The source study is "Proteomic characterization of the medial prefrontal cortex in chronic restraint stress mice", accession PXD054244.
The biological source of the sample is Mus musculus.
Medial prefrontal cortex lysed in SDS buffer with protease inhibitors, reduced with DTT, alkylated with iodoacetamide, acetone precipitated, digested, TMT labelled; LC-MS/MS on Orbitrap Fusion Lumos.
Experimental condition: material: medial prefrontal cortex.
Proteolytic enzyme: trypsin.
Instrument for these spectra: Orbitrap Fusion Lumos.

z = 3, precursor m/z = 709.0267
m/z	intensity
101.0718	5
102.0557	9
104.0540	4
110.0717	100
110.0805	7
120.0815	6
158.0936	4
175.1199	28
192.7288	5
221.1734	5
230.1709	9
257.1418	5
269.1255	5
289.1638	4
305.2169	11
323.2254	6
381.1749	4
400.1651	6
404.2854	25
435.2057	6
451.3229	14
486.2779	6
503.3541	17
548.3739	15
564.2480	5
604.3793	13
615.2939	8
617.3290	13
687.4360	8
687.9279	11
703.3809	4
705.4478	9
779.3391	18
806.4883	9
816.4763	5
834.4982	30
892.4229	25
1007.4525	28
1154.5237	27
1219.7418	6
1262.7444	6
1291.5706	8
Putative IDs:
1. [+304.2071]-VVTTEHFDLSQEMER (firm)
Chemical formula: C85[13C]7H146N22[15N]2O31S
Share of listed intensity explained: 75%
Cleavages seen: 11 of 14
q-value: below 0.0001
Protein: Ankyrin repeat domain-containing protein 13A (Ankrd13a, Q80UP5)
Position in protein: 196-210
Measured neutral mass: 2124.058 Da
Residues the ladder does not order: S10-Q11, M13-E14
Fragment assignments: {"110.07": "Imm-H", "834.50": "b5+", "175.12": "y1+", "1007.45": "y8+", "1154.52": "y9+", "892.42": "y7+", "404.29": "b1+", "779.34": "y6+", "503.35": "b2+", "617.33": "b8++", "305.22": "tag ion", "102.06": "Imm-E", "705.45": "b4+", "1291.57": "y10+", "687.44": "b4-H2O+", "435.21": "y3+", "120.08": "Imm-F", "400.17": "internal HFD", "486.28": "b6++", "816.48": "b5-H2O+", "101.07": "Imm-Q", "564.25": "y4+", "158.09": "y1-NH3+", "104.05": "Imm-M"}